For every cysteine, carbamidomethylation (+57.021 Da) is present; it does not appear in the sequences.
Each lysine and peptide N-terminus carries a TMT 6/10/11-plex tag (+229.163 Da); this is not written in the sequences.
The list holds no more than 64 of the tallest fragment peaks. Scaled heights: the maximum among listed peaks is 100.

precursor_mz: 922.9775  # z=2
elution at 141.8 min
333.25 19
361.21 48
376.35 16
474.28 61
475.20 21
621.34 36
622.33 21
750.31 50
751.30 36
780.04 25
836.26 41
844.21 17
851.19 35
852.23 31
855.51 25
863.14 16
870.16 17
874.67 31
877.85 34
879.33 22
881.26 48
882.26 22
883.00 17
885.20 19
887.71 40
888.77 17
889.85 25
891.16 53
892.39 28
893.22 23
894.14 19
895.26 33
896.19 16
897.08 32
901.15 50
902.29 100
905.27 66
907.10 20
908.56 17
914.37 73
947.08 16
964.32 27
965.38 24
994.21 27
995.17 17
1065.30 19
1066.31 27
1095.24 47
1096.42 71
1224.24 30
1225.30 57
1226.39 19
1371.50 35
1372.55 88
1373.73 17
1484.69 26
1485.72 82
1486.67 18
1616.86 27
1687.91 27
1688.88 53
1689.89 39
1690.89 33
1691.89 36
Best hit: MLFETLTCSSGTLR
Match confidence: near certain, 99%
PTMs: only the fixed ones
Molecular formula: C76[13C]4H134N19[15N]O25S2
Calculated mass: 1843.9375 Da
Error: +1.6 ppm
Matched intensity: 31%
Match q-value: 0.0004
Precursor neutral mass: 1843.940 Da
Residues the ladder does not order: S9-R14
Assignments: a1 at 333.25; b1 at 361.21; b2 at 474.28; b2 isotope at 475.20; b3 at 621.34; b4 at 750.31; y7 at 780.04; b5 at 851.19; y8 at 881.26; y8 isotope at 882.26; b6 at 964.32; y9 at 994.21; y9 isotope at 995.17; b7 at 1065.30; y10 at 1095.24; y11 at 1224.24; b8 at 1225.30; b8 isotope at 1226.39; y12 at 1371.50; y13 at 1484.69

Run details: The sample was taken from Homo sapiens. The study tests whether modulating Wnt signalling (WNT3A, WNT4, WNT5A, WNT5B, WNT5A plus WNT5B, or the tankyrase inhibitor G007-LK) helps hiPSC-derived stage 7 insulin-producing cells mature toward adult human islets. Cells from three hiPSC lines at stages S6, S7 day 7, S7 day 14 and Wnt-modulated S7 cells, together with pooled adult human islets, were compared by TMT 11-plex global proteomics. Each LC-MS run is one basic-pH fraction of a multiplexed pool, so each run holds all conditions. The sample: run type: fraction series; material: hiPSC-derived pancreatic endocrine cells and adult pancreatic islets (mixed in TMT pool); extract: basic pH reversed-phase peptide fraction. Proteins were proteolysed with trypsin. Fragmentation was carried out by CID, with Orbitrap Fusion as the instrument. Expect fragment mass errors of up to 0.5 m/z.